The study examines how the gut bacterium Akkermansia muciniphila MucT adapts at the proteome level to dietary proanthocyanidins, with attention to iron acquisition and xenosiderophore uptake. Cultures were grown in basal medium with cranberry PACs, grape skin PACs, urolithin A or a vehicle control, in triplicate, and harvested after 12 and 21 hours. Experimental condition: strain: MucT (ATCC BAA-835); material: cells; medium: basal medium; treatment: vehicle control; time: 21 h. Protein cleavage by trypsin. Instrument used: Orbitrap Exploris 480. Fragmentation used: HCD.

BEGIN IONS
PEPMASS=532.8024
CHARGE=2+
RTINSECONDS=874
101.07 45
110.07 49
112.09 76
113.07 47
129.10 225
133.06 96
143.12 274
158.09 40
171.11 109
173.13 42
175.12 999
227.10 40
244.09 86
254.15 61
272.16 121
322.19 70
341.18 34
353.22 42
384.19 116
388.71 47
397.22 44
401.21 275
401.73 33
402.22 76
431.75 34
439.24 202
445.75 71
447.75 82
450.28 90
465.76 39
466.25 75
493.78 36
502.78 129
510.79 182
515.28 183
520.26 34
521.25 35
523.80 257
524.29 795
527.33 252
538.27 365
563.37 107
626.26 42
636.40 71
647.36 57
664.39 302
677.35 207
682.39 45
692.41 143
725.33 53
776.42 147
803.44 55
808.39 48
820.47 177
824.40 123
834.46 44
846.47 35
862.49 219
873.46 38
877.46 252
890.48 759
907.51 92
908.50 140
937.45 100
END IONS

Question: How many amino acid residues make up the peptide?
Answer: It contains 9 residues.

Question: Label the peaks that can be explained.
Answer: 110.07 = H immonium; 112.09 = R-NH3 immonium; 143.12 = a2; 158.09 = y1-NH3; 171.11 = b2; 175.12 = y1; 227.10 = int. PE; 254.15 = b3-H2O; 272.16 = b3; 353.22 = b4-H2O; 384.19 = y3-NH3; 388.71 = y6-NH3^2; 397.22 = y6^2; 401.21 = y3; 439.24 = y7-NH3^2; 445.75 = b8^2; 447.75 = y7^2; 520.26 = y4-H2O; 521.25 = y4-NH3; 523.80 = parent-H2O^2; 524.29 = parent-NH3^2; 527.33 = b5; 538.27 = y4; 636.40 = a6; 647.36 = b6-NH3; 664.39 = b6; 677.35 = y5-NH3; 776.42 = y6-NH3; 862.49 = a8; 873.46 = b8-NH3; 877.46 = y7-NH3; 890.48 = b8

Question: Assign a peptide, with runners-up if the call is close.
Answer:
1. GLTVRHPER, probability 98%

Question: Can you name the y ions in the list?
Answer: y1, y3, y4, y6 and y7.

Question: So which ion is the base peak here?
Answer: m/z 175.12: y1, the last residue (R), charge 1+.